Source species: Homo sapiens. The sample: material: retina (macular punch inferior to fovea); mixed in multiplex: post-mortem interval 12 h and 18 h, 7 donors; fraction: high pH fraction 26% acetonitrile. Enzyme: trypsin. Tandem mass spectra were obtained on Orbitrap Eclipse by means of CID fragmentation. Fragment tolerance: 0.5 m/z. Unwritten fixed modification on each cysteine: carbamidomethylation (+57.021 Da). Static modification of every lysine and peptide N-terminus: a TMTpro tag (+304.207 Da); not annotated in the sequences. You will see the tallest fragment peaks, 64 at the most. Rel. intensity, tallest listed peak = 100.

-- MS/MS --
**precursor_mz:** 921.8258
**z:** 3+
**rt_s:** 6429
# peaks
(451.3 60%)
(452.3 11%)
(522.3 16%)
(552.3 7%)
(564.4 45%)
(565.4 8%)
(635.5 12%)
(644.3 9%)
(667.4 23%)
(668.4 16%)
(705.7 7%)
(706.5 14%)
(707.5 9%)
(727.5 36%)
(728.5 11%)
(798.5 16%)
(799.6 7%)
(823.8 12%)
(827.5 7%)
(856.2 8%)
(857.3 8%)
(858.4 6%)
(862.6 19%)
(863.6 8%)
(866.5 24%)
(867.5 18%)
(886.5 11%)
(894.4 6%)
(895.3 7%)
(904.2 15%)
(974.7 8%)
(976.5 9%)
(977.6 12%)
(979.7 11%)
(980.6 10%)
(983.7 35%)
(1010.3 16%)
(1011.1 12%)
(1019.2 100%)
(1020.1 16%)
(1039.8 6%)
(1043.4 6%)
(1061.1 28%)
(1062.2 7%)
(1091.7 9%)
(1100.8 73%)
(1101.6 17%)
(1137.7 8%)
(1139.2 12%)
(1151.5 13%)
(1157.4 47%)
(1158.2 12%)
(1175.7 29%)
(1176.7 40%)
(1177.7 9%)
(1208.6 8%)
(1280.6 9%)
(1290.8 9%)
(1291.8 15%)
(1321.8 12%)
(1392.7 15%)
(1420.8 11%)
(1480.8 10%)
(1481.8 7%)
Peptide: TDLEM[+15.9949]QIESLNEELAYLK - probable
Mods: oxidation on M5; Elemental formula: C109[13C]14H201N23[15N]4O41S; Precursor error: +0.4 ppm; Backbone bonds with an ion: 8 of 17; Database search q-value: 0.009
Peak labels: 451.3: y1 | 452.3: y1 iso1 | 564.4: y2 | 565.4: y2 iso1 | 727.5: y3 | 728.5: y3 iso1 | 798.5: y4 | 799.6: y4 iso1 | 862.6: b12++ | 983.7: b14++ | 1019.2: b15++ | 1091.7: b16-H2O++ | 1100.8: b16++ | 1151.5: b7 | 1157.4: b17++ | 1280.6: b8 | 1480.8: b10 | 1481.8: b10 iso1